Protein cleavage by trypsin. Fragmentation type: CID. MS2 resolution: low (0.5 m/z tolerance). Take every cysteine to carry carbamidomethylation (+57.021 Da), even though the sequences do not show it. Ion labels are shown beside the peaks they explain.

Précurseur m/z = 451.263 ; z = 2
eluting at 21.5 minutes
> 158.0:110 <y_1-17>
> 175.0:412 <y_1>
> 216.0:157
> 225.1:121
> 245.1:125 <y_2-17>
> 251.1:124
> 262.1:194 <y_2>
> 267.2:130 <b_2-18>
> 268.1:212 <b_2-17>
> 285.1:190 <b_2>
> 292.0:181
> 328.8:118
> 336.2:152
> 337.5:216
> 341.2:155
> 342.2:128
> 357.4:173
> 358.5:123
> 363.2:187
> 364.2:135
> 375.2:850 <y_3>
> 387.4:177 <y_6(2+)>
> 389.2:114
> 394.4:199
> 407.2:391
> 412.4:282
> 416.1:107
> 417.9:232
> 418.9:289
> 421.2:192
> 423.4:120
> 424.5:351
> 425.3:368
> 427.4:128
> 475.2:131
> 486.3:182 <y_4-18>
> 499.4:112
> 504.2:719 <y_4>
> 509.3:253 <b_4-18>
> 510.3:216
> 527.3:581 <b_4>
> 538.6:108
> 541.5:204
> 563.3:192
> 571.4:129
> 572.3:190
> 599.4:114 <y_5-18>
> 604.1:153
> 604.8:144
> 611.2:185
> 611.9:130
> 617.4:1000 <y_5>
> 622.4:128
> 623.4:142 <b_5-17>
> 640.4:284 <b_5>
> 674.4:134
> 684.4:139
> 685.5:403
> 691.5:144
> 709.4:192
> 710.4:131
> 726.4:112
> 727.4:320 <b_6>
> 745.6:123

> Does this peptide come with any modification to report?
No, nothing to report.

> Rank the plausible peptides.
QRIEISR
Estimated probability: 99%